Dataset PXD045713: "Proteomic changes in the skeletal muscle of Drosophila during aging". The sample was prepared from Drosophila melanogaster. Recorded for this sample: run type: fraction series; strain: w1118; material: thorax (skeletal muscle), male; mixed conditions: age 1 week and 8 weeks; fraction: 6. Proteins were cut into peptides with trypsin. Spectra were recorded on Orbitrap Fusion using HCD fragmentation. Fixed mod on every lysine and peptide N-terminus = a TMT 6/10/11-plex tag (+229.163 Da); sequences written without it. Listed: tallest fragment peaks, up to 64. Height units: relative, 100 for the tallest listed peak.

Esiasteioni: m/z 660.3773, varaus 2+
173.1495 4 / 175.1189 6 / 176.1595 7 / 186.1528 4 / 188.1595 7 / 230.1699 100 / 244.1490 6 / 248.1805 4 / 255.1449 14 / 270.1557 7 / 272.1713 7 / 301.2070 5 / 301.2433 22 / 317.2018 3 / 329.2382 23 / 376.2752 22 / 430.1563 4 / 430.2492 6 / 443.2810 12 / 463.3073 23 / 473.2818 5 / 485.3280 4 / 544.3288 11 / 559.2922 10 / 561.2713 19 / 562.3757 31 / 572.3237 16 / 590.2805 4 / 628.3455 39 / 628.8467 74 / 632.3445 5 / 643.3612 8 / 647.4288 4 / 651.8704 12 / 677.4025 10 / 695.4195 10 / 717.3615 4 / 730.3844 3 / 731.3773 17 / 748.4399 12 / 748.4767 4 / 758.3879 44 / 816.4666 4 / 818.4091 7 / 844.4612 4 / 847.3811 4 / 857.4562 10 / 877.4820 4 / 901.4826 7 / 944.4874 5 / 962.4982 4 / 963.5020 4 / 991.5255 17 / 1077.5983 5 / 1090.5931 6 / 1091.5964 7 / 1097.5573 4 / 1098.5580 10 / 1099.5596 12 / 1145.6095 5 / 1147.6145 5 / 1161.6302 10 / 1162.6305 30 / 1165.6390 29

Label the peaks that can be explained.
tag ion = 230.17; a1 = 301.24; b1 = 329.24; y1 = 376.28; int. NEAD = 430.16; b2 = 443.28; y2 = 463.31; a3 = 544.33; y3 = 562.38; b3 = 572.32; b4 = 643.36; parent-NH3++ = 651.87; y4 = 677.40; y5 = 748.44; b5 = 758.39; b6 = 857.46; y6 = 877.48; b7 = 944.49; y7 = 991.53

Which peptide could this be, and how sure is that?
VNEADVSK
Estimated confidence: 90%
Looks chimeric with: MNDAADQLGR (2+, m/z 660.33): y1 = 175.12; y4 = 473.28; b3 = 590.28; y7 = 730.38; b6 = 847.38